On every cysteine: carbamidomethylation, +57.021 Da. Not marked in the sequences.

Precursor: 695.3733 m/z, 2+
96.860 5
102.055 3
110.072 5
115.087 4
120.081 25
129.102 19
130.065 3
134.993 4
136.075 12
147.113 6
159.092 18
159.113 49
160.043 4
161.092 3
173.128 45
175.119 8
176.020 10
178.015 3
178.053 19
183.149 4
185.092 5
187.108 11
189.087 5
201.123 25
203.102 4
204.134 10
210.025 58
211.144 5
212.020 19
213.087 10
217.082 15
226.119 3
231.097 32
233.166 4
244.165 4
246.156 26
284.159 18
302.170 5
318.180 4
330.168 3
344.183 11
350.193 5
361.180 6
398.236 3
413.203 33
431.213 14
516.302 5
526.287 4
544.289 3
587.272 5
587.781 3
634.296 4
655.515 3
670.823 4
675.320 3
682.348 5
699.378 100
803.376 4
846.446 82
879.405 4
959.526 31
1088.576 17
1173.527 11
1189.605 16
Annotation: y_6 = 699.378 | y_7 = 846.446 | a_2 = 173.128 | b_4-H2O = 413.203 | TE internal = 231.097 | y_8 = 959.526 | y_2 = 246.156 | b_2 = 201.123 | imm F = 120.081 | b_3-H2O = 284.159 | y_9 = 1088.576 | y_10 = 1189.605 | b_4 = 431.213 | LTE internal = 344.183 | TE-H2O internal = 213.087 | y_1 = 175.119 | y_3 = 361.180 | b_3 = 302.170 | y_6-NH3 = 682.348 | y_6++ = 350.193 | a_5 = 516.302 | b_5-H2O = 526.287 | TE-CO internal = 203.102 | b_5 = 544.289 | imm E = 102.055 | PQ internal = 226.119
Proposed sequence: SLTEIFPQIDAR
Probability correct: 0.75
Could also be: SLTELFPQIDAR (prob. 0.25)
The sequence fits with Ile and with Leu.

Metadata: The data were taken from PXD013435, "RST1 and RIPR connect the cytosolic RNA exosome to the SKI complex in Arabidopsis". Taxonomy: Arabidopsis thaliana. Flower buds lysed in Tris/NaCl/Triton buffer; anti-GFP (or anti-HA control) magnetic microbead IP on MACS columns; on-bead elution, trypsin digestion; nanoLC-MS/MS on EASY-nLC 1000 with Q Exactive Plus. Sample details: strain: Col-0; material: flower buds. Proteins were cut into peptides with trypsin.